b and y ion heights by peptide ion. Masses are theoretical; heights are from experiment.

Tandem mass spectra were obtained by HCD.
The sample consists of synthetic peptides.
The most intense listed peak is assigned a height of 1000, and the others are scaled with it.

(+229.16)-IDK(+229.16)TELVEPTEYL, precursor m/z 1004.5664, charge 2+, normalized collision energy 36
132.102:60 "y1"
295.165:160 "y2"
343.254:90 "b1"
424.208:10 "y3"
458.281:280 "b2"
525.255:10 "y4"
579.860:900 "b6^2"
622.308:90 "y5"
629.395:670 "b7^2"
693.916:1000 "b8^2"
742.442:170 "b9^2"
792.966:110 "b10^2"
815.539:50 "b3"
857.487:110 "b11^2"
916.587:40 "b4"
939.019:10 "b12^2"
1045.629:220 "b5"
1158.714:230 "b6"
1257.782:190 "b7"
1386.824:200 "b8"

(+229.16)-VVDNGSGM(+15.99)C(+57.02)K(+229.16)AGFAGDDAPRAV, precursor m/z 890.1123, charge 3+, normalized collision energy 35
329.239:254 "b1"
345.224:15 "y3"
428.307:104 "b2"
442.277:119 "y4"
513.314:1000 "y5"
543.334:373 "b3"
628.341:373 "y6"
657.377:60 "b4"
714.398:30 "b5"
743.368:15 "y7"
752.409:75 "y13^2"
761.892:30 "b10^2"
797.410:45 "b11^2"
800.390:45 "y8"
801.430:45 "b6"
825.921:30 "b12^2"
832.425:60 "y14^2"
858.452:60 "b7"
871.427:60 "y9"
934.974:30 "b14^2"
1018.495:30 "y10"
1020.998:60 "b16^2"
1063.501:60 "y19^2"
1075.517:90 "y11"
1078.511:134 "b17^2"
1114.030:30 "b18^2"
1121.015:30 "y20^2"
1146.554:75 "y12"
1170.549:30 "y21^2"

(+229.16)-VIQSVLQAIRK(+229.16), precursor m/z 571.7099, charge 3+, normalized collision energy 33
329.239:20 "b1"
376.276:10 "y1"
572.374:1000 "y8^2"
636.404:20 "y9^2"
692.945:40 "y10^2"
756.482:10 "b5"

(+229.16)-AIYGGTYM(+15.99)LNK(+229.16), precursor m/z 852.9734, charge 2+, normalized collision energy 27
301.207:714 "b1"
376.276:286 "y1"
414.291:1000 "b2"
490.319:286 "y2"
577.355:428 "b3"
603.403:143 "y3"
634.376:143 "b4"
792.445:143 "b6"
1128.592:143 "y8"
1291.655:143 "y9"

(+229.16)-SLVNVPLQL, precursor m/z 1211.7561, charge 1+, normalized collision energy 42
132.102:10 "y1"
260.160:40 "y2"
317.202:820 "b1"
430.286:980 "b2"
470.297:10 "y4"
529.355:760 "b3"
643.398:1000 "b4"
742.466:80 "b5"

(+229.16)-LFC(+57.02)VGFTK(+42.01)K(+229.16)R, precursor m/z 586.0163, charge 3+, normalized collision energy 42
175.119:810 "y1"
343.254:1000 "b1"
351.745:50 "y3^2"
475.803:80 "y5^2"
490.323:480 "b2"
504.314:100 "y6^2"
553.848:150 "y7^2"
633.863:160 "y8^2"
650.353:690 "b3"
707.397:640 "y9^2"
749.422:230 "b4"
791.465:230 "b9^2"
803.530:130 "y4"
806.443:430 "b5"
950.598:100 "y5"
953.512:90 "b6"
1007.620:270 "y6"
1106.688:120 "y7"
1266.719:110 "y8"

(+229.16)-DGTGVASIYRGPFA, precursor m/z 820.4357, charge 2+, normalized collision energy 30
237.123:30 "y2"
334.176:200 "y3"
345.197:760 "b1"
391.198:230 "y4"
402.219:120 "b2"
503.266:220 "b3"
547.299:80 "y5"
560.288:200 "b4"
625.341:1000 "b10^2"
653.851:260 "b11^2"
659.356:330 "b5"
702.378:100 "b12^2"
710.362:140 "y6"
730.393:250 "b6"
775.912:380 "b13^2"
817.425:350 "b7"
823.446:90 "y7"
910.478:180 "y8"
930.509:270 "b8"
981.515:290 "y9"
1080.584:70 "y10"
1093.573:130 "b9"
1137.605:180 "y11"
1238.653:90 "y12"
1295.674:600 "y13"

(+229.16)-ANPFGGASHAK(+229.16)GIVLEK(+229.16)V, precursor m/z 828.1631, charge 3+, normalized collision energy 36
118.086:90 "y1"
301.207:620 "b1"
415.250:1000 "b2"
475.344:360 "y2"
512.303:120 "b3"
534.775:80 "b9^2"
604.387:240 "y3"
659.371:110 "b4"
672.455:230 "y8^2"
707.974:350 "y9^2"
716.393:100 "b5"
717.471:370 "y4"
748.922:360 "b11^2"
773.414:90 "b6"
776.503:240 "y10^2"
777.433:260 "b12^2"
816.539:340 "y5"
833.975:390 "b13^2"
844.451:190 "b7"
883.509:300 "b14^2"
912.559:240 "y14^2"
929.623:120 "y6"
931.484:250 "b8"
940.051:140 "b15^2"
986.093:150 "y15^2"
986.645:440 "y7"
1004.573:250 "b16^2"
1034.620:570 "y16^2"
1068.542:180 "b9"
1091.641:320 "y17^2"
1139.579:110 "b10"
1343.903:50 "y8"
1414.940:70 "y9"

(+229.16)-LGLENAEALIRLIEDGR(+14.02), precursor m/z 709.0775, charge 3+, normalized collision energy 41
189.135:110 "y1"
246.156:1000 "y2"
343.254:90 "b1"
361.183:90 "y3"
400.276:80 "b2"
490.226:30 "y4"
513.360:80 "b3"
585.354:60 "y10^2"
603.310:40 "y5"
642.402:80 "b4"
685.394:20 "y12^2"
705.419:20 "b11^2"
716.394:50 "y6"
742.415:20 "y13^2"
756.445:80 "b5"
827.482:40 "b6"
883.025:10 "b14^2"
891.989:30 "y16^2"
940.538:50 "b15^2"
956.525:40 "b7"
1027.562:40 "b8"
1140.646:20 "b9"